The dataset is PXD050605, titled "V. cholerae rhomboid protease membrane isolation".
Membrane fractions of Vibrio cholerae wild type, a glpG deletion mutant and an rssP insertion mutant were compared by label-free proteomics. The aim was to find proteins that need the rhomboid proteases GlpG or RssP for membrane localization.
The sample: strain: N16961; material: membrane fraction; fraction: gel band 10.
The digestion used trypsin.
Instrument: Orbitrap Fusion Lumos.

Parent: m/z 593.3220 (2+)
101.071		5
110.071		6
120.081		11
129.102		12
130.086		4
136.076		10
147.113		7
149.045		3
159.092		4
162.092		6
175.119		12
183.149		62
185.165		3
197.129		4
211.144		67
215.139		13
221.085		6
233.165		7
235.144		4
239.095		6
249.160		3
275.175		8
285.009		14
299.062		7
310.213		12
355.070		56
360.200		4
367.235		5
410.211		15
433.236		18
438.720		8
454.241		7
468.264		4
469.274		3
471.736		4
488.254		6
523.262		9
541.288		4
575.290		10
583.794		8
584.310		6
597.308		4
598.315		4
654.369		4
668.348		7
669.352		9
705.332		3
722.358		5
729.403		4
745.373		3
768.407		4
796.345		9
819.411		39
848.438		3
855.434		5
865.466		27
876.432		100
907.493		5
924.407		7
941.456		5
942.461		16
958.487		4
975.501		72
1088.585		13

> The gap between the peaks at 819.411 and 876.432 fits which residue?
The gap is 57.021, which matches glycine (G), residue mass 57.021.

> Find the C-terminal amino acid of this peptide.
That is arginine (R).

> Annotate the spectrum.
175.119 (y1); 360.200 (y3); 523.262 (y4); 722.358 (y6); 819.411 (y7); 410.211 (y7^2); 876.432 (y8); 438.720 (y8^2); 975.501 (y9); 488.254 (y9^2); 1088.585 (y10); 211.144 (b2); 310.213 (b3); 367.235 (b4); 705.332 (y6-17); 183.149 (a2); 101.071 (imm Q); 136.076 (imm Y)

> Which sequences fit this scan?
#1 PLVGPQAYQGR | confident, 99%